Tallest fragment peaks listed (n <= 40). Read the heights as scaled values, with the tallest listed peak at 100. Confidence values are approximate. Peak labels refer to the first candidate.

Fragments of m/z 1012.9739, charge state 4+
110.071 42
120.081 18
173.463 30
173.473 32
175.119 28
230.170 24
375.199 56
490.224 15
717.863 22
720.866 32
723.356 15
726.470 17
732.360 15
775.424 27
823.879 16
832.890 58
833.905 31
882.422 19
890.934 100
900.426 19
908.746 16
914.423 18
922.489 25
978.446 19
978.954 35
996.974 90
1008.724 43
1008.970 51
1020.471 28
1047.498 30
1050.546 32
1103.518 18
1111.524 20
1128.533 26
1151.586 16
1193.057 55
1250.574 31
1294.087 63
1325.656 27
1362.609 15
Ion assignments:
* 175.119 = y1 +R
* 375.199 = y3 +AE
* 490.224 = y4 +D
* 732.360 = y6 +IE
* 1128.533 = y10
* 720.866 = y13²⁺ +GVR
* 833.905 = y15²⁺ +PE
* 890.934 = y16²⁺ +N
* 996.974 = y18²⁺ +PD
* 1047.498 = y19²⁺ +T
* 1111.524 = y20²⁺ +Q
* 1193.057 = y21²⁺ +Y
* 1250.574 = y22²⁺ +D
* 1294.087 = y23²⁺ +S
* 1362.609 = y24²⁺ +H
* 908.746 = y24³⁺
* 775.424 = b6
* 922.489 = b7 +F
* 1050.546 = b8 +Q
* 1151.586 = b9 +T
* 1325.656 = b11 +SS
* 832.890 = b14²⁺ +HSD
* 914.423 = b15²⁺ +Y
* 978.446 = b16²⁺ +Q
* 882.422 = y16-NH3²⁺
* 723.356 = b12-NH3²⁺
* 823.879 = b14-H2O²⁺
* 1020.471 = b17-NH3²⁺
* 1008.724 = precursor-NH3⁴⁺
* 110.071 = immonium H
* 120.081 = immonium F
* 230.170 = intact tag
* 978.954 = b16²⁺ isotope
* 1008.970 = precursor-NH3⁴⁺ isotope
First choice: [TMT6plex]-VGQSSSFQTSSHSDYQTPDNPEGVRPGQNIEDAER
Confidence in the match: 0.99
Calculated mass: 4047.8634 Da
Error: +0.8 ppm
Bond coverage: 19 of 34
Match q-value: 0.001
Protein: Serine-threonine rich protein (CTHT_0037230, G0S7W5)

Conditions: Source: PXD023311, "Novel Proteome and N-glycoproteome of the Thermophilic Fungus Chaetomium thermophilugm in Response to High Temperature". Species of origin: Thermochaetoides thermophila. Experimental condition: strain: CGMCC 3.17990; material: mycelium; medium: CCM medium; time: 3 days growth; temperature: 30, 50 and 55 °C mixed in one TMT set; fraction: 1. Enzymatic digestion was performed using trypsin. Instrument = Q Exactive Plus; fragmentation = HCD.